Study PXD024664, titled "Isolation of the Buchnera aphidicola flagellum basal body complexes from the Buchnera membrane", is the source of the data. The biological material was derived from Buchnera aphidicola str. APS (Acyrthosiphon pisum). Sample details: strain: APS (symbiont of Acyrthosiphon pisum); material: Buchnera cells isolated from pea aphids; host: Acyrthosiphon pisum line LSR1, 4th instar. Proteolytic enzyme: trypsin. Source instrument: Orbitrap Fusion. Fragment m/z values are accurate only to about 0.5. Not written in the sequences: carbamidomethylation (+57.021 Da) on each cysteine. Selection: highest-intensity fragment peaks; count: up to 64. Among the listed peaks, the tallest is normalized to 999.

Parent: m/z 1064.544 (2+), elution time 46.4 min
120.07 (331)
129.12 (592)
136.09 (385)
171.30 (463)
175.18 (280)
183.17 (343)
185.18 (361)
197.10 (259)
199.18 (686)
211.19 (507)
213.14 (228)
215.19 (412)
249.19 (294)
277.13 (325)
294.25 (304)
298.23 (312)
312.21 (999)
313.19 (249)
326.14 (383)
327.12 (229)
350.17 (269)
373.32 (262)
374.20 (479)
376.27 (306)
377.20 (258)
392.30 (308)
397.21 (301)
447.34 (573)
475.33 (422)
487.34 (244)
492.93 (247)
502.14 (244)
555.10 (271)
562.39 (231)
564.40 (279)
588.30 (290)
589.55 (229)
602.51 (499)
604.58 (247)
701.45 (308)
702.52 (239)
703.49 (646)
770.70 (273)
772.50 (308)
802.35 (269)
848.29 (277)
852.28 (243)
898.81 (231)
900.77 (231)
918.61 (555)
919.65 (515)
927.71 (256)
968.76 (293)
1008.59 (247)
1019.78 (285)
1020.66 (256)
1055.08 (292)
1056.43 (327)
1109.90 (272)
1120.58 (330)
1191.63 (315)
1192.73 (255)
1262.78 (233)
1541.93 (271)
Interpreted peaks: 918.61 -> y8+; 1019.78 -> y9+ +T; 1120.58 -> y10+ +T; 1191.63 -> y11+ +A; 1262.78 -> y12+ +A; 199.18 -> b2+ +TP; 312.21 -> b3+ +I; 475.33 -> b4+ +Y; 588.30 -> b5+ +L; 703.49 -> b6+ +D; 1008.59 -> b9+ +YAA; 129.12 -> y1-H2O+; 294.25 -> b3-H2O+; 848.29 -> b7-H2O+; 171.30 -> a2+; 447.34 -> a4+; 1056.43 -> prec-NH3++; 120.07 -> immonium F; 136.09 -> immonium Y
Best hit: TPIYLDYAATTPVEFEVAK (prob. 0.99)
Mods: none
Formula: C100H150N20O31
Bond coverage: 10 of 18
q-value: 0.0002
Protein match: Cysteine desulfurase IscS (iscS, P57657)
Position in protein: 3-21